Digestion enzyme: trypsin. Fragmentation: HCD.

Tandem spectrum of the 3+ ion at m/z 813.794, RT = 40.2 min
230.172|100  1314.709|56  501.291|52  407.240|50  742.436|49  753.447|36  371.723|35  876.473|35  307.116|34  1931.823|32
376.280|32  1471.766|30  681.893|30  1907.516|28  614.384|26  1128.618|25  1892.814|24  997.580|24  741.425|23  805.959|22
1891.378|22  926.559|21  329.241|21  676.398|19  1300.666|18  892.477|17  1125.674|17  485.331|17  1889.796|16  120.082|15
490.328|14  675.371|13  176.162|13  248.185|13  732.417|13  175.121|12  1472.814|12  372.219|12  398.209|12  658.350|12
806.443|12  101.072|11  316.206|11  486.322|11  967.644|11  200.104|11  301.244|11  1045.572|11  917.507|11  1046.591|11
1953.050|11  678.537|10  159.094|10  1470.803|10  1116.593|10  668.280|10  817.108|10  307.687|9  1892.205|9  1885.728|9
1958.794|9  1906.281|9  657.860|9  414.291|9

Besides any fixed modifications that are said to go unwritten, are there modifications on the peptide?
Yes, modified as follows: a TMT 6/10/11-plex tag on the N-terminus.

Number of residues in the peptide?
Number of residues: 21.

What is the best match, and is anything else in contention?
[TMT6plex]-ALAEQALAQPTAQELSNLVSR (99%)

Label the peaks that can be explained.
230.17 is tag ion; 1314.71 is y12+; 742.44 is b5+; 614.38 is b4+; 997.58 is b8+; 926.56 is b7+; 1125.67 is b9+; 485.33 is b3+; 675.37 is y6+; 175.12 is y1+; 658.35 is y6-NH3+; 101.07 is imm(Q); 1045.57 is y9+; 917.51 is y8+; 1116.59 is y10+; 657.86 is y12++; 414.29 is b2+

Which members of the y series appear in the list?
y1, y6, y8, y9, y10 and y12.

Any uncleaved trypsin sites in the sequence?
There are none.